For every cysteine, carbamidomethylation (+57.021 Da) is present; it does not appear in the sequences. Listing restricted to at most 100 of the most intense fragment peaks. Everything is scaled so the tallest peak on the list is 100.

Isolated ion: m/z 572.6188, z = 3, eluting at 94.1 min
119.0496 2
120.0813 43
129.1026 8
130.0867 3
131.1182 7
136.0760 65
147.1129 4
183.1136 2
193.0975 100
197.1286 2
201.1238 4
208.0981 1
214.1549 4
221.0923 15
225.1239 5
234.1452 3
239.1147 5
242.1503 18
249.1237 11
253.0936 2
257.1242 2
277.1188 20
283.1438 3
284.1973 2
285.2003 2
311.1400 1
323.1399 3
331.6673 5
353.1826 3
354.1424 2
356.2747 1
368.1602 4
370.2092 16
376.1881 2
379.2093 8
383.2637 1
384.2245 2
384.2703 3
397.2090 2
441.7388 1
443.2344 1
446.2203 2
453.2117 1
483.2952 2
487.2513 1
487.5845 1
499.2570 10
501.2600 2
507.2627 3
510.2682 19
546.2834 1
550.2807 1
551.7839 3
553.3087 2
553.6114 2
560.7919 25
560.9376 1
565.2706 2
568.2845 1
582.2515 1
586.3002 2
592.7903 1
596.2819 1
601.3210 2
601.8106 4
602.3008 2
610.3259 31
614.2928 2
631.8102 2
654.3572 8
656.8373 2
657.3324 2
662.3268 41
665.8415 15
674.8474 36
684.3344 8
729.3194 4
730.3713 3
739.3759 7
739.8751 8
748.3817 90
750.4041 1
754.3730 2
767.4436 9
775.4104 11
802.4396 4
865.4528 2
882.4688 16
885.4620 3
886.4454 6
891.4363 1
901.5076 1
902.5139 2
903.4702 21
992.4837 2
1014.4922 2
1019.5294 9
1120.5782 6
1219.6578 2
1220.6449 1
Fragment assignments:
y1 +K	147.1129
y2 +S	234.1452
y3 +Y	397.2090
y4 +R	553.3087
y5 +T	654.3572
y6 +I	767.4436
y6 2+	384.2245
y7 +D	882.4688
y7 2+	441.7388
y8 +H	1019.5294
y8 2+	510.2682
y9 +T	1120.5782
y9 2+	560.7919
y10 2+ +V	610.3259
y11 2+ +E	674.8474
y12 2+ +F	748.3817
y12 3+	499.2570
y13 3+ +Y	553.6114
b2 +GY	221.0923
b3 +F	368.1602
y1-H2O	129.1026
y1-NH3	130.0867
y8-H2O 2+	501.2600
y9-H2O 2+	551.7839
y10-H2O 2+	601.3210
y10-NH3 2+	601.8106
y11-H2O 2+	665.8415
y12-H2O 2+	739.3759
y12-NH3 2+	739.8751
a2	193.0975
internal VT-H2O	183.1136
internal VT	201.1238
internal TH	239.1147
internal FE-CO	249.1237
internal HD	253.0936
internal FE	277.1188
internal YF-CO	283.1438
internal YF	311.1400
internal THD	354.1424
internal FEV	376.1881
internal VTHD	453.2117
imm(F)	120.0813
imm(Y)	136.0760
Peptide call: GYFEVTHDITRYSK
How sure: very strong, 99%
Modified residues: none
Chemical formula: C78H114N20O24
Theoretical neutral mass: 1714.8315 Da
Precursor mass error: +1.8 ppm
Intensity explained: 72%
Bond coverage: 13 of 13
Cleavage: one end was not made by the enzyme
Residues the ladder does not order: none

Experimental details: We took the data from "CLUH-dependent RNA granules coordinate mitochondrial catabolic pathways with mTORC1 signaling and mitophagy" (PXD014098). The sample was prepared from Mus musculus. Sample conditions: material: primary hepatocytes; genotype: liver-specific Cluh knockout. Proteins were proteolysed with trypsin. How were the spectra acquired? On Q Exactive, using HCD.